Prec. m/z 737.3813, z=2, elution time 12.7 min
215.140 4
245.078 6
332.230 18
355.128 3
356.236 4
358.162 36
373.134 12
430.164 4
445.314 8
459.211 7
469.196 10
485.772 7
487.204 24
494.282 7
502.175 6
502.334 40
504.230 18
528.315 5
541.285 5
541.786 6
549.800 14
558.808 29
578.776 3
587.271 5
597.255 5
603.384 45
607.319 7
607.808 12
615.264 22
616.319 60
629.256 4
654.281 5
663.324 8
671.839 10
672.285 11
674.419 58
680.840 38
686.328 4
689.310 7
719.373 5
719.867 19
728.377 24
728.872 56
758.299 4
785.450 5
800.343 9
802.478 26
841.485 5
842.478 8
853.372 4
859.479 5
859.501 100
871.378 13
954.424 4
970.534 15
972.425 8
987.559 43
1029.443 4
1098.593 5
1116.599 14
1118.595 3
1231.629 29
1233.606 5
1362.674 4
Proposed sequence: LEDEQGQATGLGKK 0.99
PTMs: none; Elemental formula: C61H104N18O24; Monoisotopic mass: 1472.7471 Da; Mass error: +0.7 ppm; Matched intensity: 89%; Bonds covered: 11 of 13; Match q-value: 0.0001
Ions assigned:
332.230,y3
445.314,y4
502.334,y5
603.384,y6
674.419,y7
802.478,y8
859.501,y9
987.559,y10
494.282,y10^2
1116.599,y11
558.808,y11^2
1231.629,y12
616.319,y12^2
680.840,y13^2
358.162,b3
487.204,b4
615.264,b5
672.285,b6
800.343,b7
871.378,b8
972.425,b9
1029.443,b10
785.450,y8-NH3
841.485,y9-H2O
842.478,y9-NH3
970.534,y10-NH3
485.772,y10-NH3^2
1098.593,y11-H2O
549.800,y11-H2O^2
607.319,y12-H2O^2
607.808,y12-NH3^2
671.839,y13-H2O^2
469.196,b4-H2O
597.255,b5-H2O
654.281,b6-H2O
853.372,b8-H2O
954.424,b9-H2O
215.140,a2
459.211,a4
587.271,a5
728.377,precursor-H2O^2
728.872,precursor-NH3^2
245.078,internal ED
355.128,internal DEQ-H2O
373.134,internal DEQ
502.175,internal EDEQ

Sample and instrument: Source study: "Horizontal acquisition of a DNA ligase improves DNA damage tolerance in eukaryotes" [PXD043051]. Sample species: Adineta vaga. Conditions of this sample: material: whole animal soluble protein extract. The protease used was trypsin. Instrument for these spectra: timsTOF Pro.